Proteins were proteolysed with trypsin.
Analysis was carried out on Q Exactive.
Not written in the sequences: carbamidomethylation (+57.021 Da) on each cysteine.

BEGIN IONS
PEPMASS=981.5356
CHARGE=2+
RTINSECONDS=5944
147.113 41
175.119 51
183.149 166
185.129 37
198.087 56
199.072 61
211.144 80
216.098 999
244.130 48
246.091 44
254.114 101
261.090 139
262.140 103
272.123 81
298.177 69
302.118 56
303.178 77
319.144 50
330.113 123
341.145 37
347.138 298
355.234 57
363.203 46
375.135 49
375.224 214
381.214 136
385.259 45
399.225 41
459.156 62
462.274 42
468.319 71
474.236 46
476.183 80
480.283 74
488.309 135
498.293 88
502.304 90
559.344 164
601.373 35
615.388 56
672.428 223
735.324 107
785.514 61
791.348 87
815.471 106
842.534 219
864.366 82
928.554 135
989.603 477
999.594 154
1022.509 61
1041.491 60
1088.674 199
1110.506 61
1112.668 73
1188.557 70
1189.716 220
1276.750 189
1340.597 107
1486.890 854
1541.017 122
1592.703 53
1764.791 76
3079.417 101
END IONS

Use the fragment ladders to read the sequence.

The precursor appears at m/z 981.5356 with charge 2+; its neutral mass is 1961.057 Da.

Start at 19.018 (water plus a proton) and follow the y series from the C-terminus:
y1 147.113: +128.095 = K
y2 262.140: +115.027 = D
y3 375.224: +113.084 = L/I
y4 488.309: +113.085 = L/I
y5 559.344: +71.035 = A
y6 672.428: +113.084 = L/I
y7 785.514: +113.086 = L/I
y8 842.534: +57.020 = G
y9 989.603: +147.069 = F
y10 1088.674: +99.071 = V
y11 1189.716: +101.042 = T
y12 1276.750: +87.034 = S
y14 1486.890: +210.140 = a gap (could be L/I + P, in either order)
The whole peptide (MH+) lies 475.17 above the last y ion, matching an unread stretch

b series, reading in from the N-terminus, initial value a proton (1.007):
b2 216.098: +215.091 = a gap (could be N + T, or Q + S, in either order)
b3 347.138: +131.040 = M
b4 476.183: +129.045 = E

These singly charged ions give only part of the sequence: [215.091]ME[210.140]STVFGLLALLDK. I and L are not distinguished.

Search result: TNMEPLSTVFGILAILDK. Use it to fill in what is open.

TN accounts for the 215.091 gap (calc. 215.091).
PL accounts for the 210.140 gap (calc. 210.137).
The peptide's calculated mass is 1961.054 Da.

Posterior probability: 0.99
Marked peaks:
y1: 147.113
internal-PL-CO: 183.149
internal-LA: 185.129
b2-H2O: 198.087
b2-NH3: 199.072
internal-PL: 211.144
b2: 216.098
y2-H2O: 244.130
internal-NM: 246.091
internal-ME: 261.090
y2: 262.140
internal-PLS: 298.177
a3: 319.144
b3-NH3: 330.113
b3: 347.138
internal-GILA: 355.234
internal-NME: 375.135
y3: 375.224
internal-PLST: 399.225
b4-NH3: 459.156
b4: 476.183
y4: 488.309
internal-PLSTV: 498.293
y5: 559.344
y6: 672.428
y7: 785.514
y8: 842.534
y9: 989.603
y10: 1088.674
y11: 1189.716
y12: 1276.750
y14: 1486.890